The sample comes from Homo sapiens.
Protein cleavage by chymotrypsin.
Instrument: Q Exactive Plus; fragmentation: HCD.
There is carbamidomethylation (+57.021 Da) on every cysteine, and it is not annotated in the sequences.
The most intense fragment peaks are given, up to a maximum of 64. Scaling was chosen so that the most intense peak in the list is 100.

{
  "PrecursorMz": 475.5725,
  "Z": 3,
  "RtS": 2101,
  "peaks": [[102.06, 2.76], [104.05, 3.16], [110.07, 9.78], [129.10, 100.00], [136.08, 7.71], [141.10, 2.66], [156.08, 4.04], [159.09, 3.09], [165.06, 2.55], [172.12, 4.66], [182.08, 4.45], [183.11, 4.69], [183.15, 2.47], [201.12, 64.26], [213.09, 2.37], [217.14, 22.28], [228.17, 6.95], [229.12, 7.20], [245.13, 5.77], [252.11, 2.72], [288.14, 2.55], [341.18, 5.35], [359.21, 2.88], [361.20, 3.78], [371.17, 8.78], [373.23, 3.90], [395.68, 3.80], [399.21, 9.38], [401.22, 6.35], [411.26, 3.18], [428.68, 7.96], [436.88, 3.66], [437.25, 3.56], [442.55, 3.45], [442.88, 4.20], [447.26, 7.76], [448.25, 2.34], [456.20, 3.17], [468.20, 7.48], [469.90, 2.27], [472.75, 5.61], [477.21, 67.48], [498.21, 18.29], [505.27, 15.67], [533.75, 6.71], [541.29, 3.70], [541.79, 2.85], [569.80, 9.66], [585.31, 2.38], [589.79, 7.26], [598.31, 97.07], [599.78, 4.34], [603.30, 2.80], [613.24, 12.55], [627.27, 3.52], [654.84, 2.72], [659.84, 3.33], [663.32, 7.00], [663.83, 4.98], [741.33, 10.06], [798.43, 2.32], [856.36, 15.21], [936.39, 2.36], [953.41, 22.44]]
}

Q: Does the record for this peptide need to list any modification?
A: No modification to report.

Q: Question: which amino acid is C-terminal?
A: Residue: tyrosine (Y).

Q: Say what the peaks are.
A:
mz,ion
182.08,y1
498.21,y3
613.24,y4
741.33,y5
371.17,y5++
856.36,y6
428.68,y6++
953.41,y7
477.21,y7++
533.75,y8++
663.32,y10++
442.55,y10+++
228.17,b2
359.21,b3
936.39,y7-NH3
468.20,y7-H2O++
341.18,int PDK
373.23,int KML
104.05,Imm-M
136.08,Imm-Y
442.88,y10+++ iso1

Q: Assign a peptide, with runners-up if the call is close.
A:
- VKMLPDKDCRY, confident, 99%